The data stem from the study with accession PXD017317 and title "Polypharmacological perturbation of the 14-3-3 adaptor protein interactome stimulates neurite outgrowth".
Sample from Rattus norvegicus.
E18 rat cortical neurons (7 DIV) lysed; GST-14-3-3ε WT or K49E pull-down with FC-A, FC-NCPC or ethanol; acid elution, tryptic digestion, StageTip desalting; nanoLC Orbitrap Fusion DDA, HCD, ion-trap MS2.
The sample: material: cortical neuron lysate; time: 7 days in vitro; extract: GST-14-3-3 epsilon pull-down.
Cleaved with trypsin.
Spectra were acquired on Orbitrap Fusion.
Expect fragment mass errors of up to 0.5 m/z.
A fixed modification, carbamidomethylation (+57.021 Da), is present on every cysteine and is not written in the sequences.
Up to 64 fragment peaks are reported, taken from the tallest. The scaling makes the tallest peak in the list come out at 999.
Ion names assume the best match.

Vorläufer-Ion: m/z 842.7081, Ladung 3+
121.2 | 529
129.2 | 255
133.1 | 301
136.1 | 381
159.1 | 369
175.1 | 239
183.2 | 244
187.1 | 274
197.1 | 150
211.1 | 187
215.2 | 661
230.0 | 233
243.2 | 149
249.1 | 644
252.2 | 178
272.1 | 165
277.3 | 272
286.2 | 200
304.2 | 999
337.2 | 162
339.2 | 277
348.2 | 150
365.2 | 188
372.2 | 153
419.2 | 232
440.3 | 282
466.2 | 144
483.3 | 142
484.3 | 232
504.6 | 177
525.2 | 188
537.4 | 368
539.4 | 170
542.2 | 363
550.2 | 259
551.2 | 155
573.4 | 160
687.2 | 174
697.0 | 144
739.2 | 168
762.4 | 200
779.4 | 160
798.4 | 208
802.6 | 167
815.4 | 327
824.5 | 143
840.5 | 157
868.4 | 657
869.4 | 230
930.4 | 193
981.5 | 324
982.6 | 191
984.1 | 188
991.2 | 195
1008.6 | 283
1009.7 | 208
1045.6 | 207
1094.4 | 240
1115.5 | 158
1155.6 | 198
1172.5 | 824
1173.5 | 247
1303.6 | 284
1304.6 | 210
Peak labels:
304.2: y2
1172.5: y10
215.2: a2
815.4: y6
981.5: b10
1303.6: y11
550.2: y4
1173.5: y10 isotope
1094.4: y20²⁺
175.1: y1
419.2: y3
1304.6: y11 isotope
798.4: y6-NH3
1045.6: y19²⁺ or b20-H2O²⁺
286.2: y2-H2O
930.4: y7
982.6: b10 isotope
687.2: y5
779.4: b8
1115.5: y9
243.2: b2
Match: ELPPGIGDMAELMGGQDQHMDER [99%]
Modified residues: none; Elemental formula: C103H164N30O38S3; Monoisotopic mass: 2525.0985 Da; Mass error: +1.6 ppm; Explained intensity: 38%; Bond coverage: 14 of 22; Source protein: Janus kinase and microtubule-interacting protein 1 (Jakmip1, Q3SWS9); Precursor neutral mass: 2525.102 Da; Stretches of unproven order: E1-L2, P4-D8, M9-A10, E11-L12, G15-Q16